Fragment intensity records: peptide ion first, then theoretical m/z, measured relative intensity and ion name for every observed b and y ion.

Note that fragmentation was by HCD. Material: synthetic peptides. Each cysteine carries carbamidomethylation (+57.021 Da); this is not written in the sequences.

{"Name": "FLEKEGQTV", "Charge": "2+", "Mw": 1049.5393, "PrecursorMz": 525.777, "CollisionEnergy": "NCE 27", "masses": [118.086,219.134,261.160,390.202,416.714,452.243,467.237,518.297,533.257,647.340,661.352,704.361,790.394,832.420,903.478,933.468], "heights": [13,37,59,8,5,6,13,2,3,4,19,3,100,24,18,10], "ann": ["y1","y2","b2","b3","b7^2+","y8^2+","b8^2+","b4","y5","b5","y6","b6","y7","b7","y8","b8"]}

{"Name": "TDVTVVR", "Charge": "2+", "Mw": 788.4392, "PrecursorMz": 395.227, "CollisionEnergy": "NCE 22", "masses": [175.119,217.082,274.187,287.190,316.150,373.256,417.198,474.303,573.372,688.399], "heights": [5,67,8,7,13,23,4,96,100,23], "ann": ["y1","b2","y2","y5^2+","b3","y3","b4","y4","y5","y6"]}

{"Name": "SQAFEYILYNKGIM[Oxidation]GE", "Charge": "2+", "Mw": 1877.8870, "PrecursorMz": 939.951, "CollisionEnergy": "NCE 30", "masses": [148.060,216.098,287.135,352.117,434.203,563.246,650.318,723.353,726.309,764.361,839.393,927.424,952.477,1040.508,1153.592,1316.656,1414.700,1445.698,1527.784,1592.766], "heights": [4,100,99,37,19,23,37,10,21,51,16,69,8,61,31,25,7,13,6,6], "ann": ["y1","b2","b3","y3","b4","b5","y6","y12^2+","b6","y7","b7","y8","b8","y9","y10","y11","b12","y12","b13","y13"]}

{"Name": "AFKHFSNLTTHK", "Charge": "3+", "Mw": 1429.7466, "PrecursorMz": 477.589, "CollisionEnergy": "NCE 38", "masses": [147.113,219.113,242.637,284.172,300.179,347.208,357.201,359.687,385.219,416.709,484.267,486.267,542.780,606.828,631.335,680.362,713.394,718.367,800.426,832.410,945.494,947.495,1084.553], "heights": [49,17,6,100,5,5,3,8,51,5,17,85,37,4,12,3,18,13,38,13,3,34,11], "ann": ["y1","b2","b4^2+","y2","y5^2+","b3","y6^2+","b6^2+","y3","b7^2+","b4","y4","y9^2+","y10^2+","b5","y11^2+","y6","b6","y7","b7","b8","y8","y9"]}

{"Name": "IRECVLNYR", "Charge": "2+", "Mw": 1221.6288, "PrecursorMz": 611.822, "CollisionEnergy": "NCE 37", "masses": [175.119,270.192,280.136,329.671,338.182,386.213,399.235,443.234,452.225,524.766,555.280,559.266,565.309,658.334,664.378,771.418,824.408,885.461,953.451,1048.524], "heights": [83,18,6,3,24,1,12,2,21,1,22,29,41,57,28,40,49,64,100,12], "ann": ["y1","b2","b4^2+","b5^2+","y2","b6^2+","b3","b7^2+","y3","b8^2+","y8^2+","b4","y4","b5","y5","b6","y6","b7","y7","b8"]}

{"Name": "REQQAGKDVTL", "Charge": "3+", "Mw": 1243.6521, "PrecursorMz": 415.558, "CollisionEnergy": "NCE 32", "masses": [132.102,207.608,233.150,271.638,286.151,307.156,399.714,414.210,457.228,506.762,542.268,557.286,575.340,613.305,632.361,670.327,703.398,798.422,913.449], "heights": [99,8,23,8,34,3,3,68,100,29,68,3,3,40,20,56,10,13,15], "ann": ["y1","b3^2+","y2","b4^2+","b2","b5^2+","b7^2+","b3","b8^2+","b9^2+","b4","b10^2+","y5","b5","y6","b6","y7","b7","b8"]}

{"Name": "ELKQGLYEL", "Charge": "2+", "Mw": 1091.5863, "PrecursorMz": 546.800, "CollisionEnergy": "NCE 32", "masses": [132.102,243.134,261.145,335.200,371.229,424.208,482.279,499.287,556.309,669.393,832.456,850.467,961.499,963.551], "heights": [52,100,9,1,3,6,3,4,5,13,14,24,5,2], "ann": ["y1","b2","y2","b6^2+","b3","y3","y8^2+","b4","b5","b6","b7","y7","b8","y8"]}

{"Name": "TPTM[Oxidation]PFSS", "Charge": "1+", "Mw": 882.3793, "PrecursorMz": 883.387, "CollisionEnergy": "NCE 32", "masses": [199.108,300.155,340.150,437.203,447.191,584.238,691.312,782.339], "heights": [16,26,10,100,72,10,6,6], "ann": ["b2","b3","y3","y4","b4","y5","b6","y7"]}

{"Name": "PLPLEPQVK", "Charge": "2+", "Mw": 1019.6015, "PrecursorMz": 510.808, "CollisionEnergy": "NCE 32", "masses": [147.113,211.144,246.181,374.240,405.740,462.282,471.293,550.324,600.335,713.419,810.472,923.556], "heights": [4,36,4,1,82,3,63,1,22,21,100,4], "ann": ["y1","b2","y2","y3","y7^2+","y8^2+","y4","b5","y5","y6","y7","y8"]}